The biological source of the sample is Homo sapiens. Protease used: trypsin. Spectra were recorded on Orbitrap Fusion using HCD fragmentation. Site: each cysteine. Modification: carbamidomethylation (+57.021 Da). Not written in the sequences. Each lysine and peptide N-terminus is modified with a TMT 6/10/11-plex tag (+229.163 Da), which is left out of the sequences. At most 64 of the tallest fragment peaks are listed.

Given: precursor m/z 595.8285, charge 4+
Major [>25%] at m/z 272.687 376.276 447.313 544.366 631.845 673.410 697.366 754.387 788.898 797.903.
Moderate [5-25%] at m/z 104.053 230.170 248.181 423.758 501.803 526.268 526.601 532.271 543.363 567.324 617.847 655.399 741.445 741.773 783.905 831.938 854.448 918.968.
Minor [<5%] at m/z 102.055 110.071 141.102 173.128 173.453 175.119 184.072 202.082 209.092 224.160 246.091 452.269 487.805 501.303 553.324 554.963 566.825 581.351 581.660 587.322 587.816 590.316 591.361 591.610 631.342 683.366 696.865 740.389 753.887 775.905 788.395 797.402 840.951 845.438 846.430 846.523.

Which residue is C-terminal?
That is lysine (K).

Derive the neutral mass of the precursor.
Using (m/z − 1.00728) × 4, the mass is 2379.285 Da.

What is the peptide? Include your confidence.
1. SGKDGVMEMNSIEPAK, 99%

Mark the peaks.
102.06 is E immonium, 104.05 is M immonium, 184.07 is internal-NS-H2O, 202.08 is internal-NS, 224.16 is y2++, 230.17 is cleaved tag, 246.09 is internal-MN, 272.69 is y3++, 376.28 is y1, 423.76 is b4++, 447.31 is y2, 452.27 is b5++, 501.80 is b6++, 544.37 is y3, 567.32 is b7++, 631.85 is b8++, 655.40 is y4-H2O, 673.41 is y4, 697.37 is b9++, 754.39 is b10++, 788.90 is b11-H2O++, 797.90 is b11++, 845.44 is b12-H2O++, 854.45 is b12++, 918.97 is b13++

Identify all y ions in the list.
y1, y2, y3 and y4.

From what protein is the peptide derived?
Solute carrier family 2, facilitated glucose transporter member 3 (SLC2A3, P11169), residues 475 to 490.